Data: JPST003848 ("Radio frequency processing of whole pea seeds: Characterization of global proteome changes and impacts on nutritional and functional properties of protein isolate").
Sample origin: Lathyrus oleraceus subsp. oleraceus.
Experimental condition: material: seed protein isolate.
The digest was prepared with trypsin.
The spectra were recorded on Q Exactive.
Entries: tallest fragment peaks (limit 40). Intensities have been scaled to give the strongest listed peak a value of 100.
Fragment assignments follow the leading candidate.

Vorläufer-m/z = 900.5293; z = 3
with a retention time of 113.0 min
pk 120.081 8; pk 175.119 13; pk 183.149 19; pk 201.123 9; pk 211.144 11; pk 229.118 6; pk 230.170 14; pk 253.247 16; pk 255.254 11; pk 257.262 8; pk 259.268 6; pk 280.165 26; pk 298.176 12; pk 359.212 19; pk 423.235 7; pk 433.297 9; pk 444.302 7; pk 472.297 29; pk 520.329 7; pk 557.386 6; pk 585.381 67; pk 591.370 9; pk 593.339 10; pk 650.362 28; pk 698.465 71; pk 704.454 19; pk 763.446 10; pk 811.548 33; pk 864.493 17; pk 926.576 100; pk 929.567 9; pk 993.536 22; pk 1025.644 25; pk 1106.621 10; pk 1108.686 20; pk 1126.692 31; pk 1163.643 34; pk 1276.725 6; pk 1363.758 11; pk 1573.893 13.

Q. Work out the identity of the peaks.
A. y1 +R 175.119, y3 +FT 423.235, y5 +GI 593.339, y6 +G 650.362, y7 +L 763.446, y8 +T 864.493, y9 +E 993.536, y10 +I 1106.621, y11 +G 1163.643, y12 +L 1276.725, y13 +S 1363.758, y15 +PL 1573.893, b1 +(tmt)-E 359.212, b2 +L 472.297, b3 +L 585.381, b4 +L 698.465, b5 +L 811.548, b6 +D 926.576, b7 +V 1025.644, b8 +T 1126.692, b8-H2O 1108.686, a2 444.302, a3 557.386, internal PL-CO 183.149, internal VT 201.123, internal PL 211.144, internal LD 229.118, internal VTP-H2O 280.165, internal VTP 298.176, F immonium 120.081, whole tag 230.170

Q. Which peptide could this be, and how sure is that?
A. {"(tmt)-ELLLLDVTPLSLGIETLGGIFTR": "99%"}

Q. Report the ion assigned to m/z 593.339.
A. Identity of m/z 593.339: y5 - the last 5 residues (GIFTR), charge 1+.

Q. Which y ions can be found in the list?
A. y1, y3, y5, y6, y7, y8, y9, y10, y11, y12, y13 and y15.